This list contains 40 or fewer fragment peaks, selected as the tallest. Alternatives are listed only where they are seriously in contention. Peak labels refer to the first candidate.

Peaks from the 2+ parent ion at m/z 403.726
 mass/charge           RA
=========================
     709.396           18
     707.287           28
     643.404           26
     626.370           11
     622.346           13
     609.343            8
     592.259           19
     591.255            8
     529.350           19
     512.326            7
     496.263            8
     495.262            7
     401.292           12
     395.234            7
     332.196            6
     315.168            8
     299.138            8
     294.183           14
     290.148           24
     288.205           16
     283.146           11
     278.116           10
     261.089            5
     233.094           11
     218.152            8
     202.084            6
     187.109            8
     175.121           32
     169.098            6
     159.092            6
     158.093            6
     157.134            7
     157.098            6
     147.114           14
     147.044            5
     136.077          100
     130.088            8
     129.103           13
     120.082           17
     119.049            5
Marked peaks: 120.08 [Imm-F] | 129.10 [y1-H2O] | 130.09 [y1-NH3] | 147.11 [y1] | 157.10 [a2] | 294.18 [y2] | 299.14 [b3] | 315.17 [internal SNL] | 395.23 [y3] | 495.26 [b5-H2O] | 709.40 [y6]
ID: PSNLTFK
Estimated probability: 99%
Mods: none
Chemical formula: C37H59N9O11
Explained intensity: 22%
Backbone bonds with an ion: 5 of 6
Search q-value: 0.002
Precursor neutral mass: 805.437 Da
Termini: one end was not made by the enzyme

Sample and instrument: Protein digestion was performed with trypsin. Instrument: Orbitrap Fusion Lumos (fragmentation by HCD).